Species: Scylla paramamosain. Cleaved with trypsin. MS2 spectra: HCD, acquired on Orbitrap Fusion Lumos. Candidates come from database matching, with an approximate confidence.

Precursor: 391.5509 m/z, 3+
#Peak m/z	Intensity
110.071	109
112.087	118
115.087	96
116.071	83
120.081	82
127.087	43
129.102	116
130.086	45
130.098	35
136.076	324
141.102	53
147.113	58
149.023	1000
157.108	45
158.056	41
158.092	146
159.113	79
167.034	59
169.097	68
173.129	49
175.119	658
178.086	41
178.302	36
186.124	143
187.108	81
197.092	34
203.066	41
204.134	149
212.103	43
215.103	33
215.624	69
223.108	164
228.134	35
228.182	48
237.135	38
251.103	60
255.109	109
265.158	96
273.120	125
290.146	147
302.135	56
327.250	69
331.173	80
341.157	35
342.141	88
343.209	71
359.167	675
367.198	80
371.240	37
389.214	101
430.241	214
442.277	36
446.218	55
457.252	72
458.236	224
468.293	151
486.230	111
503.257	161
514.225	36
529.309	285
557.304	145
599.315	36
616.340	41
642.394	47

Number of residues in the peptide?
10 residues.

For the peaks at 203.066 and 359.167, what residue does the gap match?
A difference of 156.101 is observed; it matches arginine (R), residue mass 156.101.

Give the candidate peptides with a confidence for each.
SDRVVLNVDR (99%)

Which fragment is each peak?
112.087 = immonium R-NH3, 157.108 = y_1-H2O, 158.092 = y_1-NH3, 175.119 = y_1, 203.066 = b_2, 273.120 = y_2-NH3, 290.146 = y_2, 331.173 = a_3, 341.157 = b_3-H2O, 342.141 = b_3-NH3, 359.167 = b_3, 389.214 = y_3, 430.241 = a_4, 458.236 = b_4, 486.230 = y_4-NH3, 503.257 = y_4, 529.309 = a_5, 557.304 = b_5, 599.315 = y_5-NH3, 616.340 = y_5